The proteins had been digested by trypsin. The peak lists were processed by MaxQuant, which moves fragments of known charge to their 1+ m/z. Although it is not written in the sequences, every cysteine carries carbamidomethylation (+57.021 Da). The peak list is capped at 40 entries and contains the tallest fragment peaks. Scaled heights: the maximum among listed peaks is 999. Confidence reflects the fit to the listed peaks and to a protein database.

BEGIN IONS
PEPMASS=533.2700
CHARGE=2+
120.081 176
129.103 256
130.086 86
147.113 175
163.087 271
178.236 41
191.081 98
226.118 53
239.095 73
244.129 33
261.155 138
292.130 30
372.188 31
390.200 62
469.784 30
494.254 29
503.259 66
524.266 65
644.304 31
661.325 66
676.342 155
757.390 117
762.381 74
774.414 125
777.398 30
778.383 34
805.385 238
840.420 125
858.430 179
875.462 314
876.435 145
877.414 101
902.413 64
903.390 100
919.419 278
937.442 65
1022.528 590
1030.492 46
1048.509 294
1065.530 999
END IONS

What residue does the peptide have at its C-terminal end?
The residue is lysine (K).

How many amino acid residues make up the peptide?
Its length is 8 residues.

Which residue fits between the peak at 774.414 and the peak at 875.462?
Gap: 101.048 | Match: threonine (T) | Residue mass: 101.048

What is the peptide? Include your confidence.
1. (carb)-FTLRDENK (strong, 85%)

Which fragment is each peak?
120.081 (immonium F), 129.103 (y1-18), 130.086 (y1-17), 147.113 (y1), 163.087 (a1), 191.081 (b1), 244.129 (y2-17), 261.155 (y2), 292.130 (b2), 372.188 (y3-18), 390.200 (y3), 524.266 (precursor-18^2), 644.304 (y5-17), 661.325 (y5), 676.342 (b5), 757.390 (y6-17), 774.414 (y6), 805.385 (b6), 858.430 (y7-17), 875.462 (y7), 902.413 (b7-17), 919.419 (b7), 1065.530 (precursor)

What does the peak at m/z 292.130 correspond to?
At m/z 292.130 the ion is b2, which denotes the first 2 residues (FT), charge 1+.

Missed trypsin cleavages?
n = 1; after R4.

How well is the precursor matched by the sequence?
+0.4 ppm, based on a calculated m/z of 533.2698.

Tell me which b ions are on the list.
b1, b2, b5, b6 and b7.